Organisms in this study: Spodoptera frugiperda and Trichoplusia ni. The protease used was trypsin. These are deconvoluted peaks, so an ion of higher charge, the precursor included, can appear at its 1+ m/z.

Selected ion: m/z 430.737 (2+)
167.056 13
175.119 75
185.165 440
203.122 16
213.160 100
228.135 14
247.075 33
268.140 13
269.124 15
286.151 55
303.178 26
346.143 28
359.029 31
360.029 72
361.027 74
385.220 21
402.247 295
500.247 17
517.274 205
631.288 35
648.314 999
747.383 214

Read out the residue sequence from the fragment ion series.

The precursor sits at m/z 430.737 with charge 2+, so the neutral mass is 859.459 Da.

y fragments, read from the C-terminus, starting with one water and one proton (19.018):
y1 175.119: +156.101 = R
y2 303.178: +128.059 = Q
y3 402.247: +99.069 = V
y4 517.274: +115.027 = D
y5 648.314: +131.040 = M
y6 747.383: +99.069 = V
The gap from the last y ion to the whole peptide (MH+) is 113.08, which corresponds to L/I

The peptide assignment is LVMDVQR, for which the calculated mass is 859.459 Da. Note that the steps do not separate L from I.

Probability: 99%
Identified fragments: y5 at 648.314; a2 at 185.165; y3 at 402.247; y6 at 747.383; y4 at 517.274; b2 at 213.160; y1 at 175.119; y2-NH3 at 286.151; y5-NH3 at 631.288; MD internal at 247.075; VMD internal at 346.143; y2 at 303.178; y3-NH3 at 385.220; y4-NH3 at 500.247; VQ internal at 228.135